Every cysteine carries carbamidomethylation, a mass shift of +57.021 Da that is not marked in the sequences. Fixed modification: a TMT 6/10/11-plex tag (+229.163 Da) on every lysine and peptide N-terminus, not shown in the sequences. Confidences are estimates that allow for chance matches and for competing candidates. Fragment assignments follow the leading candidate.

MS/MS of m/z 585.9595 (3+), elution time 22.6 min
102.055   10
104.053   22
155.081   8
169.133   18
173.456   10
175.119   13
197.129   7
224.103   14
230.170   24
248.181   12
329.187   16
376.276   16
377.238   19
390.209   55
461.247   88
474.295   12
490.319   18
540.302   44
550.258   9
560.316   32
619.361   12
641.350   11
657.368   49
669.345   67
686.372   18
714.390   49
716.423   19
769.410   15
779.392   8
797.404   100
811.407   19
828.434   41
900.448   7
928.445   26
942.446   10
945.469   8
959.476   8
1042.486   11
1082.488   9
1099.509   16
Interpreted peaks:
102.055 imm. E
104.053 imm. M
155.081 internal GP
169.133 internal PV-CO
175.119 y1
197.129 internal PV
230.170 tag ion
329.187 y7^2
377.238 b1
390.209 y4
461.247 y5
540.302 b2
560.316 y6
641.350 a3
657.368 y7
669.345 b3
714.390 y8
769.410 a4
779.392 b4-H2O
797.404 b4
811.407 y9-NH3
828.434 y9
900.448 a5
928.445 b5
942.446 y10-NH3
959.476 y10
1042.486 b6
1082.488 b7-NH3
1099.509 b7
Possible peptides: {"FYEQMNGPVAGASR": "very strong"}
Mods: only the fixed ones
Molecular formula: C74[13C]4H119N20[15N]O23S
Precursor error: -2.6 ppm
Intensity explained: 84%
Backbone bonds with an ion: 11 of 13
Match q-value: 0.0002
Protein's organism: Homo sapiens
Neutral mass: 1754.857 Da
Order not fixed by the main ion series: G11-S13

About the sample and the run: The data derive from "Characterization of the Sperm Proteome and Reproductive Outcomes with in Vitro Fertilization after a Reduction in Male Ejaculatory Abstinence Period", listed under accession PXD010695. Derived from Homo sapiens. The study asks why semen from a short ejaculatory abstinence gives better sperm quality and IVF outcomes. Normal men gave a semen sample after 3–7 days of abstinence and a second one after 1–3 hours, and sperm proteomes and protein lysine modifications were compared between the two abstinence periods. Conditions of this sample: material: sperm from semen; clinical group: normal. The digesting enzyme was trypsin. MS instrument: Orbitrap Fusion | fragmentation: HCD.